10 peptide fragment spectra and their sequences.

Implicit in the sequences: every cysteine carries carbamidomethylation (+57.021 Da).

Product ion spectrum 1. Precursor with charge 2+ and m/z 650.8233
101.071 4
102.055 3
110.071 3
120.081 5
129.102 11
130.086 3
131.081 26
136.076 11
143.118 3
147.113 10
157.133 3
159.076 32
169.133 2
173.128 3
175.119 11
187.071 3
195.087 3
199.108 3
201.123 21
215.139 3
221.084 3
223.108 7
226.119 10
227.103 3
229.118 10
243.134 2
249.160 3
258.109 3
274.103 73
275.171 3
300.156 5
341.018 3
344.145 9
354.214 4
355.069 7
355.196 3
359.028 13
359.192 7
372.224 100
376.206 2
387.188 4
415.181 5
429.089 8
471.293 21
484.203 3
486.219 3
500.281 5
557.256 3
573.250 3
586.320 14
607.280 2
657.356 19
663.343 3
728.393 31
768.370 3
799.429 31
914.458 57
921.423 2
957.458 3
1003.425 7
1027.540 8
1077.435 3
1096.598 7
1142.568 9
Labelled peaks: y1 at 147.11 | y2 at 275.17 | y3 at 372.22 | y4 at 471.29 | y5 at 586.32 | y6 at 657.36 | y7 at 728.39 | y8 at 799.43 | y9 at 914.46 | y10 at 1027.54 | y11 at 1142.57 | b2 at 159.08 | b3 at 274.10 | b4 at 387.19 | b6 at 573.25 | y1-18 at 129.10 | y1-17 at 130.09 | y3-18 at 354.21 | y3-17 at 355.20 | b5-18 at 484.20 | a2 at 131.08 | a4 at 359.19 | internal AD at 187.07 | internal DL-28 at 201.12 | internal PQ at 226.12 | internal DL at 229.12 | internal DAA at 258.11 | internal ADL at 300.16 | internal DLD at 344.15 | internal ADLD at 415.18 | Q immonium at 101.07
Candidate: SADLDAAADVPQK
Posterior probability: 0.99

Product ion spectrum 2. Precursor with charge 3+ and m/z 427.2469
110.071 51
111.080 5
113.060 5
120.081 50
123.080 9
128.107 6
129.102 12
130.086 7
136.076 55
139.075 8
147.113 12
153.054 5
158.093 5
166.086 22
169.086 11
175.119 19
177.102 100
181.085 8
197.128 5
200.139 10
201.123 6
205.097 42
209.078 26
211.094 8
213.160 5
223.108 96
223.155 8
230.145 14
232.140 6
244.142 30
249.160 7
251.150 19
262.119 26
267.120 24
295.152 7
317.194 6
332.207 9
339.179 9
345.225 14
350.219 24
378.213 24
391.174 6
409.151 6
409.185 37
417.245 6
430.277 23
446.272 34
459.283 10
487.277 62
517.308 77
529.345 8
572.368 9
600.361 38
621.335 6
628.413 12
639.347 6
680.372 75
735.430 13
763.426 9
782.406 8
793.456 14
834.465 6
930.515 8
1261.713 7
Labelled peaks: y1 at 175.12 | y2 at 232.14 | y3 at 345.23 | y4 at 446.27 | y5 at 517.31 | y6 at 680.37 | y7 at 793.46 | y8 at 930.52 | b2 at 251.15 | b3 at 350.22 | b4 at 487.28 | b4^2 at 244.14 | b5 at 600.36 | b6 at 763.43 | b7 at 834.47 | y1-17 at 158.09 | b3-18 at 332.21 | a2 at 223.16 | a4 at 459.28 | a5 at 572.37 | a6 at 735.43 | internal LV at 213.16 | H immonium at 110.07 | Y immonium at 136.08
Candidate: HLVHLYATIGR
Posterior probability: 0.99

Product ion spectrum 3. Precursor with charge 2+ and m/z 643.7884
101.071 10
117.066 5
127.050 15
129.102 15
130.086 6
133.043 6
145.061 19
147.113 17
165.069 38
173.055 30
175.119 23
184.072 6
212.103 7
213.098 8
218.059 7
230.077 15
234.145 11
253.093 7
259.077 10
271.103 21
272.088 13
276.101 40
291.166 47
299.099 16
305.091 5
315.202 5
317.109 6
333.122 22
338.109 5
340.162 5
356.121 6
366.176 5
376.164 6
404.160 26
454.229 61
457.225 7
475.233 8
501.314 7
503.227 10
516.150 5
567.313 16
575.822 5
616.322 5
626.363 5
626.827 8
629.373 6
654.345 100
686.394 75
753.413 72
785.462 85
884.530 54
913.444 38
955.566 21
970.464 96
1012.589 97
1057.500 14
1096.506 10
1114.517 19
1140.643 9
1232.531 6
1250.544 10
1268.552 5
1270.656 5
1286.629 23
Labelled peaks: y1 at 147.11 | y2 at 234.15 | y3 at 291.17 | y4 at 454.23 | y5 at 567.31 | y6 at 654.35 | y7 at 753.41 | y8 at 913.44 | y8^2 at 457.23 | y9 at 970.46 | y10 at 1057.50 | y11 at 1114.52 | b2 at 173.06 | b3 at 230.08 | b4 at 317.11 | y1-18 at 129.10 | y1-17 at 130.09 | y11-18 at 1096.51 | b4-18 at 299.10 | b5-18 at 356.12 | b6-18 at 516.15 | a2 at 145.06 | internal GC at 218.06 | internal SGC at 305.09 | internal SGCV at 404.16 | C(cam) immonium at 133.04
Candidate: GDGSGCVSIYGSK
Posterior probability: 0.99

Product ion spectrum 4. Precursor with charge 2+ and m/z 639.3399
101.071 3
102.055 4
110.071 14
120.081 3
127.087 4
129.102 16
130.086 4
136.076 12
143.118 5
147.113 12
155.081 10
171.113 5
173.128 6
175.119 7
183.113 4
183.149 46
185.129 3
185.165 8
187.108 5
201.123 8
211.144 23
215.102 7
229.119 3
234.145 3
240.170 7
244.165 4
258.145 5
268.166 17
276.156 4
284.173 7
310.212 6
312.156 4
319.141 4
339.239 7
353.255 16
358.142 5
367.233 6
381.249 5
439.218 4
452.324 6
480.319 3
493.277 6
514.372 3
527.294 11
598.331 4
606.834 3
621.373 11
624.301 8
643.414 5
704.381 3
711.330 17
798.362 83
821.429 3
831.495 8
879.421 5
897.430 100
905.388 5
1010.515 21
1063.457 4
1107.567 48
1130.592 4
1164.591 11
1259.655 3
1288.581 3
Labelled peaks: y1 at 147.11 | y2 at 276.16 | y3 at 439.22 | y5 at 624.30 | y6 at 711.33 | y7 at 798.36 | y8 at 897.43 | y9 at 1010.52 | y10 at 1107.57 | y11 at 1164.59 | b2 at 171.11 | b3 at 268.17 | b4 at 381.25 | b5 at 480.32 | y1-18 at 129.10 | y1-17 at 130.09 | y2-18 at 258.15 | y8-18 at 879.42 | a2 at 143.12 | a3 at 240.17 | a4 at 353.26 | a5 at 452.32 | internal GP-28 at 127.09 | internal GP at 155.08 | internal PI-28 at 183.15 | internal VS at 187.11 | internal PI at 211.14 | internal PIV at 310.21 | internal GPIV at 367.23 | Q immonium at 101.07 | E immonium at 102.06 | Y immonium at 136.08
Candidate: LGPIVSSGQYEK
Posterior probability: 0.99

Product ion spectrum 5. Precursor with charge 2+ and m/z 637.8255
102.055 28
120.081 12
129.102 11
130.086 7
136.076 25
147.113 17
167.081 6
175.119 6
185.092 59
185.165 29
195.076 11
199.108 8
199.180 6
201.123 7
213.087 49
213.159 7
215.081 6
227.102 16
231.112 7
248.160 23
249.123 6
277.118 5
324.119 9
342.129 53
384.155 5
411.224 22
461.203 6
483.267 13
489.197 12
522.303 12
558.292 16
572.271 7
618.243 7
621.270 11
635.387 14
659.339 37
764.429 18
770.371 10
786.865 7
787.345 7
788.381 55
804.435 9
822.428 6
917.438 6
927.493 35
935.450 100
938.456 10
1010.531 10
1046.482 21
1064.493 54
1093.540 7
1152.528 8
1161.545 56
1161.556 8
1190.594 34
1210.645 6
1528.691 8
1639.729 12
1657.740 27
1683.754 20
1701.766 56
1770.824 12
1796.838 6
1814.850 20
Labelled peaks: y1 at 175.12 | y4 at 522.30 | y5 at 635.39 | y6 at 764.43 | y7 at 927.49 | y9 at 1161.56 | b2 at 201.12 | y8-64 at 1010.53 | E immonium at 102.06 | Y immonium at 136.08
Candidate: LSM[Oxidation]YEIYIAR
Posterior probability: 0.90

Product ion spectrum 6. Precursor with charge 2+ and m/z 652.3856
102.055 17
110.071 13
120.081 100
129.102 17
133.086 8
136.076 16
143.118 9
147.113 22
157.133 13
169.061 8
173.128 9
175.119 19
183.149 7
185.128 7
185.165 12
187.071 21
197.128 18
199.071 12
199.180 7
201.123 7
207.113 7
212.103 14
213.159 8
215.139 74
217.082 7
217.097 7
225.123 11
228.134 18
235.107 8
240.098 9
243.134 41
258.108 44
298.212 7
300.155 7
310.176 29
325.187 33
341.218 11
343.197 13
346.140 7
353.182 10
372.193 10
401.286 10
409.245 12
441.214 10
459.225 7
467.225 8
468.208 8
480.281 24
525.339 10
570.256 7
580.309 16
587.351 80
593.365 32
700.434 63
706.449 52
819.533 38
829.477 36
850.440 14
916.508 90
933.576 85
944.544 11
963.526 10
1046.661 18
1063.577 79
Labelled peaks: y1 at 147.11 | y2 at 310.18 | y3 at 409.25 | y4 at 480.28 | y5 at 593.37 | y6 at 706.45 | y7 at 819.53 | y8 at 933.58 | y9 at 1046.66 | b2 at 187.07 | b3 at 258.11 | y1-18 at 129.10 | b2-18 at 169.06 | b3-18 at 240.10 | b4-18 at 353.18 | b5-18 at 467.23 | b5-17 at 468.21 | b6-18 at 580.31 | a1 at 102.06 | internal LLA at 298.21 | internal INL at 341.22 | Y immonium at 136.08
Candidate: EGAINLLLAVYK
Posterior probability: 0.99

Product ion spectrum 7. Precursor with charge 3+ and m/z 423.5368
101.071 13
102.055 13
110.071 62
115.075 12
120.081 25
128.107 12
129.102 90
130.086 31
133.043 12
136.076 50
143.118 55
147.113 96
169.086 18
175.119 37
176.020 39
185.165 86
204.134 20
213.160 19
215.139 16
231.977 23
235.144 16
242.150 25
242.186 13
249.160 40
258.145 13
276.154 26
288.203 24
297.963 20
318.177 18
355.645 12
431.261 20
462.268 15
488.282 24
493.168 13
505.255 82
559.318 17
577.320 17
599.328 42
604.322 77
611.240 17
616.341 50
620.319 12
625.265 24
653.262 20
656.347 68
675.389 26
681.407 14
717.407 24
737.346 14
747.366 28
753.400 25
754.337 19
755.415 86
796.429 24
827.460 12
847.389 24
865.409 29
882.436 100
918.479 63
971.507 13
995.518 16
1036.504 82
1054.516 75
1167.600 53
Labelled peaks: y1 at 175.12 | y2 at 288.20 | y4 at 488.28 | y5 at 559.32 | y6 at 616.34 | y7 at 753.40 | y9 at 971.51 | b5 at 653.26 | b6^2 at 355.65 | a1 at 133.04 | a5 at 625.27 | E immonium at 102.06 | H immonium at 110.07 | F immonium at 120.08
Candidate: CHFAHGAAELR
Posterior probability: 0.90

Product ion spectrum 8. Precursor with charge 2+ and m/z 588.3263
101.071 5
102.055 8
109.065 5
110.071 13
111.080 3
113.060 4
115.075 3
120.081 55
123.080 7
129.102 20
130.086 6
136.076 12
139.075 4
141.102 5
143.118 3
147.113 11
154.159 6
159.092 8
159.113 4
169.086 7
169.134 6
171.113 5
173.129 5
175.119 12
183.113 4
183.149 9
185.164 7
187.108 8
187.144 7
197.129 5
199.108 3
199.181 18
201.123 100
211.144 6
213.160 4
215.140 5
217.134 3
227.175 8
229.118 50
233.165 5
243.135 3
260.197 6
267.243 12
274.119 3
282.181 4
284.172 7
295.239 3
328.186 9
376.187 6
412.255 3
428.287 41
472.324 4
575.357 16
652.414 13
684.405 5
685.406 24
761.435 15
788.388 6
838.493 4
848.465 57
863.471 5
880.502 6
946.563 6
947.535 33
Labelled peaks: y1 at 147.11 | y2 at 260.20 | y4 at 428.29 | y5 at 575.36 | y6 at 761.44 | y7 at 848.47 | y8 at 947.54 | b2 at 229.12 | b3 at 328.19 | y1-18 at 129.10 | y1-17 at 130.09 | a2 at 201.12 | internal VS-28 at 159.11 | internal IV-28 at 185.16 | internal VS at 187.11 | internal IV at 213.16 | internal SW at 274.12 | internal PAL at 282.18 | F immonium at 120.08 | W immonium at 159.09
Candidate: DIVSWFPALK
Posterior probability: 0.99

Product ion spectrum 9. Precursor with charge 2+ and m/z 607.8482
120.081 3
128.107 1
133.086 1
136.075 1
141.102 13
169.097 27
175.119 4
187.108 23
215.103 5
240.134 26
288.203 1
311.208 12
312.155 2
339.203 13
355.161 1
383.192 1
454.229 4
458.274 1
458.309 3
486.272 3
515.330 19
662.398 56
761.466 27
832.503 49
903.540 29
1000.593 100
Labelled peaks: y1 at 175.12 | y2 at 288.20 | y4 at 458.31 | y5 at 515.33 | y6 at 662.40 | y7 at 761.47 | y8 at 832.50 | y9 at 903.54 | y10 at 1000.59 | b2 at 215.10 | b3 at 312.16 | b4 at 383.19 | b5 at 454.23 | a2 at 187.11 | internal PA-28 at 141.10 | internal PA at 169.10 | internal PAA at 240.13 | internal VPAA at 339.20 | internal PAAVF at 486.27 | F immonium at 120.08
Candidate: DVPAAVFGGLIR
Posterior probability: 0.99

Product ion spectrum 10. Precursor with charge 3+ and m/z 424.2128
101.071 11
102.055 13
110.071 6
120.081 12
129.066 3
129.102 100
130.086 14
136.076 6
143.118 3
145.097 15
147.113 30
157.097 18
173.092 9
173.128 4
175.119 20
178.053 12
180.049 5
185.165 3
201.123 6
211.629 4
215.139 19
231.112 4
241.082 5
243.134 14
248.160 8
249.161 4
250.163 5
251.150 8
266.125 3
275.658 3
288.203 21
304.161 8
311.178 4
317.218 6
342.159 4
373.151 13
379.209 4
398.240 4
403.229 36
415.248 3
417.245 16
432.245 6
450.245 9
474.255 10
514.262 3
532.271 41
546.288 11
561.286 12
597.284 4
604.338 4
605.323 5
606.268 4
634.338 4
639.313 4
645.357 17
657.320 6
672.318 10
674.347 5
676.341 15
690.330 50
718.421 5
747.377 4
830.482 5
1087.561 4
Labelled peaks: y1 at 175.12 | y2 at 304.16 | y3 at 417.25 | y4 at 546.29 | y5 at 674.35 | b2 at 251.15 | b3 at 379.21 | b4 at 450.25 | b5 at 597.28 | y5-17 at 657.32 | Q immonium at 101.07 | E immonium at 102.06 | H immonium at 110.07
Candidate: IHQAM[Oxidation]QELER
Posterior probability: 0.90

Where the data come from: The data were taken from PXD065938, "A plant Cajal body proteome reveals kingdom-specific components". organism=Nicotiana benthamiana. The study isolates plant Cajal bodies from Nicotiana benthamiana leaves by fluorescence-activated nuclei and particle sorting of coilin-GFP-labelled particles and profiles them by label-free proteomics against nuclear input and negative-control samples. TurboID proximity labelling with Cajal body proteins as baits, against free TurboID, complements the isolated proteome. The deposited runs are search-engine peak list partitions, each pooling spectra from all samples of one experiment. Digestion enzyme: trypsin. Where isotope peaks gave a fragment's charge, it was converted to its singly charged m/z.